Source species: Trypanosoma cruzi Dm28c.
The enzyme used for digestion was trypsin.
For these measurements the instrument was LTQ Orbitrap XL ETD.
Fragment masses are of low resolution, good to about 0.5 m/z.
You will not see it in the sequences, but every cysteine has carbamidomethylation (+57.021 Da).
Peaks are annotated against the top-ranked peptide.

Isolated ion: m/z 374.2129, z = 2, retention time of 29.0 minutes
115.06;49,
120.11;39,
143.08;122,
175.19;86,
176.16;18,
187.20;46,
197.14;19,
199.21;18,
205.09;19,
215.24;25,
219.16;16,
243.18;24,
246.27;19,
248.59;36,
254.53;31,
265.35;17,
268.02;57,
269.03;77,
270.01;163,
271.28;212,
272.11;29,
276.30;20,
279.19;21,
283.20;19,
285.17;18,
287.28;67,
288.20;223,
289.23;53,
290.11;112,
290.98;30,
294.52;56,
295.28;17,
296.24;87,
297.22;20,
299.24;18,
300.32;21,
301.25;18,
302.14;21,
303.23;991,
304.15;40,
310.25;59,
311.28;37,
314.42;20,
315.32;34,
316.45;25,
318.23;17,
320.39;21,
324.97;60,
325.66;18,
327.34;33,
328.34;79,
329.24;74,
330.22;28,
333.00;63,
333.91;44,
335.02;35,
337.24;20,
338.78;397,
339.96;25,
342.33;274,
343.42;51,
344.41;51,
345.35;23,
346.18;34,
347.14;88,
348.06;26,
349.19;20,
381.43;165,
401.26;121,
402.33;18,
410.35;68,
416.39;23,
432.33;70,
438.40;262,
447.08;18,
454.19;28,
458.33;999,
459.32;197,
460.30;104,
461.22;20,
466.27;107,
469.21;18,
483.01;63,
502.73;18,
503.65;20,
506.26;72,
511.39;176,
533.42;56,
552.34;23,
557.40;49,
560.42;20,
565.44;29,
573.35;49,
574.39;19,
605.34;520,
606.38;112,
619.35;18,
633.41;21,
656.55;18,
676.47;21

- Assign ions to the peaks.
  y4 (458.33); y5++ (303.23); y5 (605.34); y6++ (338.78); y2 (288.20); y4 isotope (459.32); b2 (143.08); y3 (401.26); y5 isotope (606.38); b3 (290.11); b4 (347.14); y1 (175.19); b6 (573.35); a2 (115.06); y6 (676.47); b6 isotope (574.39); y3 isotope (402.33)

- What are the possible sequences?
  {"AAM(ox)GIIR": 0.99}

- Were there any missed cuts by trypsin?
  No site was missed.

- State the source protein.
  40S ribosomal protein S3 (C3747_193g64, A0A2V2X1A2), residues 117 to 123 (not unique: other genes encoding it, 1).

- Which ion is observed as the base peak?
  Ion y4 is the peak at m/z 458.33: the last 4 residues (GIIR), charge 1+.